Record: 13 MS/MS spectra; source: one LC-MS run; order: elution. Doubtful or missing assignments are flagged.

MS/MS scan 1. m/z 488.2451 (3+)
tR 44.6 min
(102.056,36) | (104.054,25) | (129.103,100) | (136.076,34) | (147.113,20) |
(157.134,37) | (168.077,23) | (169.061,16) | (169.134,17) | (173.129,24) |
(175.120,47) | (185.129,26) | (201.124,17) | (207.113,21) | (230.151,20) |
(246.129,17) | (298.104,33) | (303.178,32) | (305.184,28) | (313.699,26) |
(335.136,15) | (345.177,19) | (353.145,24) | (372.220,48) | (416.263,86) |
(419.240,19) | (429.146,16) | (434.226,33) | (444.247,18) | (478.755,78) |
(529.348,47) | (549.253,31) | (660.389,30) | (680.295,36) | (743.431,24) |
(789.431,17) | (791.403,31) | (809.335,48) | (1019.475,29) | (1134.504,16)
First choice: VTKDPLEMDEGTK
Reliability: firm
Chemical formula: C61H103N15O24S | Error: +7.8 ppm | Intensity explained: 40% | Neutral mass: 1461.713 Da
Fragment annotation:
- 147.113: y1
- 305.184: y3
- 434.226: y4
- 549.253: y5
- 680.295: y6
- 809.335: y7
- 1019.475: y9
- 1134.504: y10
- 201.124: b2
- 444.247: b4
- 129.103: y1-H2O
- 230.151: y2-H2O
- 173.129: a2
- 345.177: internal TKD
- 102.056: imm(E)
- 104.054: imm(M)

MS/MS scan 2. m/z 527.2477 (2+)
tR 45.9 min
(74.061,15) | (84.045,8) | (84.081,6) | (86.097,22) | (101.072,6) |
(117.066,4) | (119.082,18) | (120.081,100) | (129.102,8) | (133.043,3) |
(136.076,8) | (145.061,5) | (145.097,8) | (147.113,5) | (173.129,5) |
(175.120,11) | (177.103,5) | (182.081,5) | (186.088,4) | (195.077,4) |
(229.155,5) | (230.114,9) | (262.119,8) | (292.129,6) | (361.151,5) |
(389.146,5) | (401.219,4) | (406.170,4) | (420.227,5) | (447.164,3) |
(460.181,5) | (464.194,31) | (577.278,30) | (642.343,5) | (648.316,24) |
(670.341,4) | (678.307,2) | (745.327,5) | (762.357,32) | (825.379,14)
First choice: SGFNAIC[Carbamidomethyl]ER
Reliability: firm
Chemical formula: C43H68N14O15S | Error: +9.4 ppm | Intensity explained: 68% | Neutral mass: 1052.481 Da
Fragment annotation:
- 175.120: y1
- 464.194: y3
- 577.278: y4
- 648.316: y5
- 762.357: y6
- 145.061: b2
- 292.129: b3
- 406.170: b4
- 447.164: y3-NH3
- 745.327: y6-NH3
- 389.146: b4-NH3
- 460.181: b5-NH3
- 117.066: a2
- 186.088: internal NA
- 262.119: internal FN
- 84.045: imm(E-H2O)
- 86.097: imm(L/I)
- 120.081: imm(F)
- 133.043: imm(C(cam))

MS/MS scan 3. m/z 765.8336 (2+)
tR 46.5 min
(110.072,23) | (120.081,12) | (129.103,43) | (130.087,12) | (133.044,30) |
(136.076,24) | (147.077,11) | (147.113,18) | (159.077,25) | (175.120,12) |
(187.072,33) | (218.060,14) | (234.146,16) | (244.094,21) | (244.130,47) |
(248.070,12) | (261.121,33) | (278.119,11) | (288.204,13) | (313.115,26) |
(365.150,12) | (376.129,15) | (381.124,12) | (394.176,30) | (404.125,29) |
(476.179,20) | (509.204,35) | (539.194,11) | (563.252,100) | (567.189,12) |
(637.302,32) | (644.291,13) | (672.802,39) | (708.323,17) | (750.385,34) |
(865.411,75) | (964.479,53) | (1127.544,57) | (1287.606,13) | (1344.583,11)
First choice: DAGC[Carbamidomethyl]YVDLKDC[Carbamidomethyl]SK
Reliability: firm
Chemical formula: C62H99N17O24S2 | Error: +2.4 ppm | Intensity explained: 72% | Neutral mass: 1529.653 Da
Fragment annotation:
- 147.113: y1
- 234.146: y2
- 394.176: y3
- 509.204: y4
- 637.302: y5
- 750.385: y6
- 865.411: y7
- 964.479: y8
- 1127.544: y9
- 644.291: y10++
- 672.802: y11++
- 708.323: y12++
- 187.072: b2
- 244.094: b3
- 404.125: b4
- 567.189: b5
- 129.103: y1-H2O
- 130.087: y1-NH3
- 159.077: a2
- 376.129: a4
- 539.194: a5
- 218.060: internal GC[Carbamidomethyl]
- 244.130: internal KD
- 248.070: internal C[Carbamidomethyl]S
- 381.124: internal GC[Carbamidomethyl]Y
- 133.044: imm(C(cam))
- 136.076: imm(Y)

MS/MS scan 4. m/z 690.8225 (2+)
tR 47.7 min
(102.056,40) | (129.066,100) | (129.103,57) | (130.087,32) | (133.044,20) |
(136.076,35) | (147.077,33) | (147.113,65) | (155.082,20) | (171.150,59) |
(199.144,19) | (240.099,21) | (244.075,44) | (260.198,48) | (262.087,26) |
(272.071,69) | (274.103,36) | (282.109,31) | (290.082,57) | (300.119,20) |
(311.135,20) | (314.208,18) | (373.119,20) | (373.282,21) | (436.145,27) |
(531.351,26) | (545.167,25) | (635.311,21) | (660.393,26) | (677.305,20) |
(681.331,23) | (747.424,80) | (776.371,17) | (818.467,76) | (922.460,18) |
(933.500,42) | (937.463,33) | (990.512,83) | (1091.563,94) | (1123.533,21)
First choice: EC[Carbamidomethyl]TGDASESALLK
Reliability: firm
Chemical formula: C55H93N15O24S | Error: +4.8 ppm | Intensity explained: 61% | Neutral mass: 1379.630 Da
Fragment annotation:
- 147.113: y1
- 260.198: y2
- 373.282: y3
- 531.351: y5
- 660.393: y6
- 747.424: y7
- 818.467: y8
- 933.500: y9
- 990.512: y10
- 1091.563: y11
- 290.082: b2
- 129.103: y1-H2O
- 130.087: y1-NH3
- 272.071: b2-H2O
- 373.119: b3-H2O
- 545.167: b5-H2O
- 102.056: a1
- 262.087: a2
- 274.103: internal TGD
- 133.044: imm(C(cam))

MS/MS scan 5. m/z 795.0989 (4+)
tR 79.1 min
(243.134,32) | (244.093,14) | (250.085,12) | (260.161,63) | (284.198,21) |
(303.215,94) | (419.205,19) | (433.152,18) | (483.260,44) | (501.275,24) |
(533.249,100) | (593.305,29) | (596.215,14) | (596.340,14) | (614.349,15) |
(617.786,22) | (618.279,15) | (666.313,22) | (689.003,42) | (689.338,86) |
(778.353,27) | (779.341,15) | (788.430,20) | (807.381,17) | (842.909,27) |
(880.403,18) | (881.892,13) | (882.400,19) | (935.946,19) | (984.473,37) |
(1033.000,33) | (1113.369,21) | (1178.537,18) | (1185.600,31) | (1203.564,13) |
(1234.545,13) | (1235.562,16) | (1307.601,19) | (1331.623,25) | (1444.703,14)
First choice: SGGC[Carbamidomethyl]AYQDC[Carbamidomethyl]NPPWAANQDPYHGALEDKR
Reliability: good
Chemical formula: C134H193N41O46S2 | Error: +6.3 ppm | Intensity explained: 44% | Neutral mass: 3176.366 Da
Fragment annotation:
- 303.215: y2
- 788.430: y7
- 1185.600: y10
- 593.305: y10++
- 807.381: y14++
- 842.909: y15++
- 935.946: y16++
- 984.473: y17++
- 1033.000: y18++
- 689.003: y18+++
- 433.152: b5
- 596.215: b6
- 1113.369: b10
- 689.338: y18+++ isotope

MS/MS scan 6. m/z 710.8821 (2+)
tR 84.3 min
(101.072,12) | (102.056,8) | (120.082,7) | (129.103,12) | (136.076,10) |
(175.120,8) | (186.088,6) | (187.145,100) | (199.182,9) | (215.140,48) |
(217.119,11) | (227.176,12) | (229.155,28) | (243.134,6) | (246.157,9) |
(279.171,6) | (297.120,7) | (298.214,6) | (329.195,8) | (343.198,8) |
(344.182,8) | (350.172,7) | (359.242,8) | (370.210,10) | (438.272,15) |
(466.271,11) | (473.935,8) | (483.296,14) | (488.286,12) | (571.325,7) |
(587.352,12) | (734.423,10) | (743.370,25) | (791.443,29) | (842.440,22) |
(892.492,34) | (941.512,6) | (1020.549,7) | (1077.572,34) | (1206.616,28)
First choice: TLEGQTGFVEIAR
Reliability: firm
Chemical formula: C62H101N17O21 | Error: +9.7 ppm | Intensity explained: 62% | Neutral mass: 1419.750 Da
Fragment annotation:
- 175.120: y1
- 246.157: y2
- 359.242: y3
- 488.286: y4
- 587.352: y5
- 734.423: y6
- 791.443: y7
- 892.492: y8
- 1020.549: y9
- 1077.572: y10
- 1206.616: y11
- 215.140: b2
- 344.182: b3
- 187.145: a2
- 186.088: internal GQ
- 243.134: internal LE
- 101.072: imm(Q)
- 102.056: imm(E)
- 120.082: imm(F)

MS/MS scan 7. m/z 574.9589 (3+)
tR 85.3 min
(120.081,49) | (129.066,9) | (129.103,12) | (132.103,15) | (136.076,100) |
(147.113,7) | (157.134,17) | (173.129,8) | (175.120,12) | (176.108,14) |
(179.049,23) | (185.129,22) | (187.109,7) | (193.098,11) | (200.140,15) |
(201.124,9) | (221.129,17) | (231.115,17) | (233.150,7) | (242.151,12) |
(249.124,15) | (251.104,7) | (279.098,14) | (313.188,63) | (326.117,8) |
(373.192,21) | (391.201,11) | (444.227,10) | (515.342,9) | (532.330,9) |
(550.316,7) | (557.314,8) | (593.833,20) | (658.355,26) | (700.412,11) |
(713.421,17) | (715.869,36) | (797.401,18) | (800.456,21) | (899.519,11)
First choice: NLYDAIMSDPQATKR
Reliability: tentative
Neutral mass: 1721.855 Da
Fragment annotation:
- 175.120: y1
- 700.412: y6
- 391.201: b3
- 373.192: b3-H2O
- 200.140: a2
- 136.076: imm(Y)

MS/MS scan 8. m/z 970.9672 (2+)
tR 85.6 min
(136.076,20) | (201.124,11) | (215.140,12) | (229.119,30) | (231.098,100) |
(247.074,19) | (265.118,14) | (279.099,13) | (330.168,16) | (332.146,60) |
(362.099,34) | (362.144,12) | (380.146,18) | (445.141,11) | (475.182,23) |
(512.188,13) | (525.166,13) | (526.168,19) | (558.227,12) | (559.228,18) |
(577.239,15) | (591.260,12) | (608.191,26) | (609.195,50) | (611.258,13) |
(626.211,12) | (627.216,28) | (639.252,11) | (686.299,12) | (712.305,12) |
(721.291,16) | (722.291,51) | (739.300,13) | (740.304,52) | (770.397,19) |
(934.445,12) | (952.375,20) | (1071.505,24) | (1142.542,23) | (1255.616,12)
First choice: DLEEQALAHEQAVNSMR
Reliability: good
Chemical formula: C79H129N25O30S | Error: +7.2 ppm | Intensity explained: 15% | Neutral mass: 1939.920 Da
Fragment annotation:
- 934.445: y8
- 1071.505: y9
- 1142.542: y10
- 1255.616: y11
- 229.119: b2
- 686.299: b6
- 201.124: a2
- 330.168: a3

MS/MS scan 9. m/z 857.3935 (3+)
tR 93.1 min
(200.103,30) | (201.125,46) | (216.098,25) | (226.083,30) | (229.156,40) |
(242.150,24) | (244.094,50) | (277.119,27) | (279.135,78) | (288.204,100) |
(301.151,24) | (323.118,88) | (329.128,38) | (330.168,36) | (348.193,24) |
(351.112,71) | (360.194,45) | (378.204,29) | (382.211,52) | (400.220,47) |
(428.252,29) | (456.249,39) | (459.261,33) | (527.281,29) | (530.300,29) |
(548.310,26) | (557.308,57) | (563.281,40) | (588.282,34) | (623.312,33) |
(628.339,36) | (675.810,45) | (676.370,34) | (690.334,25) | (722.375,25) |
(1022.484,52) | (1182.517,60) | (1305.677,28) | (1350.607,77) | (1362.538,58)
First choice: ENFELKEGIC[Carbamidomethyl]PAC[Carbamidomethyl]GNEVFEAEK
Reliability: good
Chemical formula: C110H168N28O39S2 | Error: +4.7 ppm | Intensity explained: 30% | Neutral mass: 2569.159 Da
Fragment annotation:
- 623.312: y5
- 722.375: y6
- 1022.484: y9
- 1182.517: y10
- 1350.607: y12
- 675.810: y12++
- 244.094: b2
- 330.168: y3-NH3
- 226.083: b2-H2O
- 216.098: a2
- 329.128: internal C[Carbamidomethyl]PA
- 428.252: internal LKEG

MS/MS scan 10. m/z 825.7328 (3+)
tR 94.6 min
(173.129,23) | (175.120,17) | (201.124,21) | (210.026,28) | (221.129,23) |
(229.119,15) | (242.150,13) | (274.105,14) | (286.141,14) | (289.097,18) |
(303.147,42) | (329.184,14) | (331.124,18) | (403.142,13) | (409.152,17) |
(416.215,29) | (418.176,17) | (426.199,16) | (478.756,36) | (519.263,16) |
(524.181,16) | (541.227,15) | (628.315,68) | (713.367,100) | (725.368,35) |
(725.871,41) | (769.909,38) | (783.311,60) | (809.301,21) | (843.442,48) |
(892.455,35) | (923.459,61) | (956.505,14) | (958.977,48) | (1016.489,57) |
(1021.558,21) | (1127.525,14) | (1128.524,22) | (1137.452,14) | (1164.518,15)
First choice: SADGLDAC[Carbamidomethyl]FIGIPSDAGASNRPGAR
Reliability: good
Chemical formula: C102H163N33O37S | Error: +6.4 ppm | Intensity explained: 52% | Neutral mass: 2474.177 Da
Fragment annotation:
- 175.120: y1
- 956.505: y10
- 478.756: y10++
- 628.315: y13++
- 713.367: y15++
- 769.909: y16++
- 843.442: y17++
- 923.459: y18++
- 958.977: y19++
- 1016.489: y20++
- 274.105: b3
- 331.124: b4
- 426.199: b5-H2O
- 541.227: b6-H2O
- 201.124: internal LD-CO
- 229.119: internal LD
- 286.141: internal DGL

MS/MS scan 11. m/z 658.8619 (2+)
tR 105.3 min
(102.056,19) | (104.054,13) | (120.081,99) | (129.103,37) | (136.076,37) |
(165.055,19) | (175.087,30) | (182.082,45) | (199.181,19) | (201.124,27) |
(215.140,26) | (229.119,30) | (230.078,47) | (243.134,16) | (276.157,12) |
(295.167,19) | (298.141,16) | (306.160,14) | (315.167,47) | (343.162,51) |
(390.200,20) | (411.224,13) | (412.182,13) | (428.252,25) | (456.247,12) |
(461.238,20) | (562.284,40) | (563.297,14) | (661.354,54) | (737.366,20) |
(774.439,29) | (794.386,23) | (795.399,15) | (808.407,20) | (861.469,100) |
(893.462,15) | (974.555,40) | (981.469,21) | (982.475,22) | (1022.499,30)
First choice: GGDLLSIVTANEK
Reliability: firm
Chemical formula: C56H97N15O21 | Error: +8.3 ppm | Intensity explained: 47% | Neutral mass: 1315.709 Da
Fragment annotation:
- 276.157: y2
- 390.200: y3
- 461.238: y4
- 562.284: y5
- 661.354: y6
- 774.439: y7
- 861.469: y8
- 974.555: y9
- 230.078: b3
- 343.162: b4
- 456.247: b5
- 129.103: y1-H2O
- 315.167: a4
- 428.252: a5
- 102.056: imm(E)

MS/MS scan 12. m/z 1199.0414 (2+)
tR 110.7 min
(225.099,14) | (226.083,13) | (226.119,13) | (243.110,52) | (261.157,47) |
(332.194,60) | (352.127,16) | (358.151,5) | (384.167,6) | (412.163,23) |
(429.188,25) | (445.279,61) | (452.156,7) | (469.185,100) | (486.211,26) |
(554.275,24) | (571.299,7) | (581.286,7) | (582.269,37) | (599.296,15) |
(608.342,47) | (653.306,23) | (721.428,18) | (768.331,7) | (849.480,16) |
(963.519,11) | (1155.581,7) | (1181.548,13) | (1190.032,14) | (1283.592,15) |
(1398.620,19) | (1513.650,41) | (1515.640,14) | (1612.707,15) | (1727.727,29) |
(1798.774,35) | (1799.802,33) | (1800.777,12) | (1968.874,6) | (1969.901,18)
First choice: QNWGIADVDDC[Carbamidomethyl]C[Carbamidomethyl]NGALYLANK
Reliability: firm
Chemical formula: C101H153N29O35S2 | Error: +6.6 ppm | Intensity explained: 79% | Neutral mass: 2396.068 Da
Fragment annotation:
- 261.157: y2
- 332.194: y3
- 445.279: y4
- 608.342: y5
- 721.428: y6
- 849.480: y8
- 1283.592: y11
- 1398.620: y12
- 1513.650: y13
- 1612.707: y14
- 1798.774: y16
- 1968.874: y18
- 243.110: b2
- 429.188: b3
- 486.211: b4
- 599.296: b5
- 225.099: b2-H2O
- 226.083: b2-NH3
- 412.163: b3-NH3
- 469.185: b4-NH3
- 581.286: b5-H2O
- 582.269: b5-NH3
- 653.306: b6-NH3
- 768.331: b7-NH3
- 571.299: a5
- 1190.032: p-H2O++
- 358.151: internal NWG

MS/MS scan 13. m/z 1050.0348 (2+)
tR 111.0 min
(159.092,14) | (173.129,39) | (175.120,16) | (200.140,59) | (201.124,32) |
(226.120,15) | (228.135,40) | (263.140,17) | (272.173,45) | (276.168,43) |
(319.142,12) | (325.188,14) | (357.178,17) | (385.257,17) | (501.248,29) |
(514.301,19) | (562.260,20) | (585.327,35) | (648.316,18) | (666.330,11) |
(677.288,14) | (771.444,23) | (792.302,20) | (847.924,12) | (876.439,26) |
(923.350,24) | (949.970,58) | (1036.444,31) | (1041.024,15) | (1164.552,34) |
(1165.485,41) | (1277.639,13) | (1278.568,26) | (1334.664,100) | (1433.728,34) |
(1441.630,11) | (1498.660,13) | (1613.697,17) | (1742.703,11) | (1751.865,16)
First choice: SIFGGGFVGLDYDKEEIPR
Reliability: firm
Chemical formula: C96H143N23O30 | Error: +8.5 ppm | Intensity explained: 54% | Neutral mass: 2098.055 Da
Fragment annotation:
- 175.120: y1
- 272.173: y2
- 385.257: y3
- 514.301: y4
- 771.444: y6
- 1164.552: y9
- 1277.639: y10
- 1334.664: y11
- 1433.728: y12
- 847.924: y15++
- 1751.865: y16
- 876.439: y16++
- 949.970: y17++
- 201.124: b2
- 666.330: b7
- 501.248: b6-H2O
- 648.316: b7-H2O
- 173.129: a2
- 1041.024: p-H2O++
- 319.142: internal FGGG

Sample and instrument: The sample was taken from Nematostella vectensis. Experimental condition: material: whole polyps (3 females pooled); strain: North Carolina population; treatment: control (20 °C, normal conditions). Protease: trypsin. Run on Q Exactive, fragmented with HCD.